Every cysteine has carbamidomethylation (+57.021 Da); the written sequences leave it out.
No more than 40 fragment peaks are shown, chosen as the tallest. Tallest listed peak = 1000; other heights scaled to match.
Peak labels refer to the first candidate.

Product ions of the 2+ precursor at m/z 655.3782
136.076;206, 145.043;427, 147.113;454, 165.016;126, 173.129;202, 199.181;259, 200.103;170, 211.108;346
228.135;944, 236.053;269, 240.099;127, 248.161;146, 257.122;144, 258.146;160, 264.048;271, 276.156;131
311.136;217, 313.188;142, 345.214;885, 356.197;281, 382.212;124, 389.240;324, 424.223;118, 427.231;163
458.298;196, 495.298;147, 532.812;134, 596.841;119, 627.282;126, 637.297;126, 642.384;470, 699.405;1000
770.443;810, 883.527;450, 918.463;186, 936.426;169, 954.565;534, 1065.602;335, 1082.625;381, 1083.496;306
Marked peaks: [(147.11, "y1"), (276.16, "y2"), (389.24, "y3"), (642.38, "y6"), (699.41, "y7"), (770.44, "y8"), (883.53, "y9"), (954.57, "y10"), (1082.63, "y11"), (228.14, "b2"), (356.20, "b3"), (427.23, "b4"), (258.15, "y2-H2O"), (1065.60, "y11-NH3"), (532.81, "y11-H2O^2"), (596.84, "y12-H2O^2"), (211.11, "b2-NH3"), (200.10, "int. QA"), (313.19, "int. QAL")]
Top candidate: VQQALAGPGVLEK, high
Theoretical neutral mass: 1308.7402 Da
Precursor mass error: +1.3 ppm
Order taken from the database: V1-Q2, P8-V10

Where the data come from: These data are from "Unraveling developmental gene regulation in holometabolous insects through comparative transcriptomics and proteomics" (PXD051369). The sample analysed here came from Bombyx mori. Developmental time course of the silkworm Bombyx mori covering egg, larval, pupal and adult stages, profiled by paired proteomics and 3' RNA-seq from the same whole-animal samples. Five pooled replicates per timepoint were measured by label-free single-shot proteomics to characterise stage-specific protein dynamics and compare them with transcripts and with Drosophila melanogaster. The sample: material: whole animal; time: pupa, day 3 post-pupation; stage: pupa. Proteins were cut into peptides with trypsin. Tandem mass spectra were obtained on Orbitrap Exploris 480 by means of HCD fragmentation.